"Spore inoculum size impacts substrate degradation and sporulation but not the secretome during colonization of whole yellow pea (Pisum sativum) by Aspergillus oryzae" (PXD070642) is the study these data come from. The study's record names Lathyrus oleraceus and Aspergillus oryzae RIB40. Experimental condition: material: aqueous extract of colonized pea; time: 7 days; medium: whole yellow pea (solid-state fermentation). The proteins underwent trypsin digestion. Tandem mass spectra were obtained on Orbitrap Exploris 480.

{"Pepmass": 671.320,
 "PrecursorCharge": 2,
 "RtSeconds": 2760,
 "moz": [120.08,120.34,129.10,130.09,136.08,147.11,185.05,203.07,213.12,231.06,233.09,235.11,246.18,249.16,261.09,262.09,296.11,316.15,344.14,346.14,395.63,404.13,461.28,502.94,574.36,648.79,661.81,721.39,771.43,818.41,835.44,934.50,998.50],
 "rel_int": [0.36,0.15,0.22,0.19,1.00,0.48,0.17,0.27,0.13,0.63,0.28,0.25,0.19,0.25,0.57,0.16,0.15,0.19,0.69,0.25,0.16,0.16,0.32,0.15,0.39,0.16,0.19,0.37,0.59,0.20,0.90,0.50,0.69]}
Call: DDLYNM(+15.99)INTVK
Certainty: near certain
Modifications: oxidation on M6; Intensity explained: 70%; Observed mass: 1340.625 Da; Specificity: one end was not made by the enzyme; Order not shown by the fragments: N8-T9
Peak identities: 147.11 = y1, 246.18 = y2, 461.28 = y4, 574.36 = y5, 721.39 = y6, 835.44 = y7, 998.50 = y8, 231.06 = b2, 344.14 = b3, 129.10 = y1-H2O, 130.09 = y1-NH3, 771.43 = y7-CH4SO, 818.41 = y7-NH3, 934.50 = y8-CH4SO, 203.07 = a2, 316.15 = a3, 262.09 = NM(+15.99) internal, 136.08 = Imm-Y